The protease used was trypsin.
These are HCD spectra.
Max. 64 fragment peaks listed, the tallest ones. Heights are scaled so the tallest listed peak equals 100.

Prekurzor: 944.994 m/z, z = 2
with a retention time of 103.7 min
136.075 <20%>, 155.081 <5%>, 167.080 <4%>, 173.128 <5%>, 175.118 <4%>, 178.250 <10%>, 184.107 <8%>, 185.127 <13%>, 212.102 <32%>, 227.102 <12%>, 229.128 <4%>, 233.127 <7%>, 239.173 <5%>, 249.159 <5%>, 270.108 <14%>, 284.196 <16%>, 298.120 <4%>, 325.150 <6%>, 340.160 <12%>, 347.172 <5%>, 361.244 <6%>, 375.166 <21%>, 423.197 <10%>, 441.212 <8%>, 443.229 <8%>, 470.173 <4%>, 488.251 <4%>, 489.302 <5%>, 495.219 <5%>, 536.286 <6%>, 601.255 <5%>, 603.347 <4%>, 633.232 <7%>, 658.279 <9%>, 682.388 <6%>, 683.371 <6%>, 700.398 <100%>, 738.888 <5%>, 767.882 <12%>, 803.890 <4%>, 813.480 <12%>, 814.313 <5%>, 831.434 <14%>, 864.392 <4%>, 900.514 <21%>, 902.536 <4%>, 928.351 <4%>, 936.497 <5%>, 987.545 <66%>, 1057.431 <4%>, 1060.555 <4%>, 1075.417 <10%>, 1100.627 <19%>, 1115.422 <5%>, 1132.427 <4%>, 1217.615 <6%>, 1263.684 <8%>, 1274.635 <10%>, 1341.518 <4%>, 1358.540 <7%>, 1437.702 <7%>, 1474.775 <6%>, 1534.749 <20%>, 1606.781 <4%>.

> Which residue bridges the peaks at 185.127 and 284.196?
Between the peaks lies a gap of 99.069, matching valine (V), for which the residue mass is 99.068.

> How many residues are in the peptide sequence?
17 residues in total.

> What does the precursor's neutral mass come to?
Take the m/z, subtract 1.00728, multiply what remains by 2, and you get 1887.973 Da.

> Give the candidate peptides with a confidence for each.
IAVAPYGGTLN[Deamidated]ELWLDR - probable

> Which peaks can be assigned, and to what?
136.075 (immonium Y) | 175.118 (y1) | 185.127 (b2) | 284.196 (b3) | 767.882 (y13++) | 831.434 (y6) | 1217.615 (y10) | 1274.635 (y11) | 1437.702 (y12) | 1534.749 (y13)

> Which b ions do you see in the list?
b2 and b3.

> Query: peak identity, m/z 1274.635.
m/z 1274.635 is y11: the last 11 residues (GGTLNELWLDR), charge 1+.

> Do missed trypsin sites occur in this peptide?
No site was missed.

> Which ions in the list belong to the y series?
y1, y6, y10, y11, y12 and y13.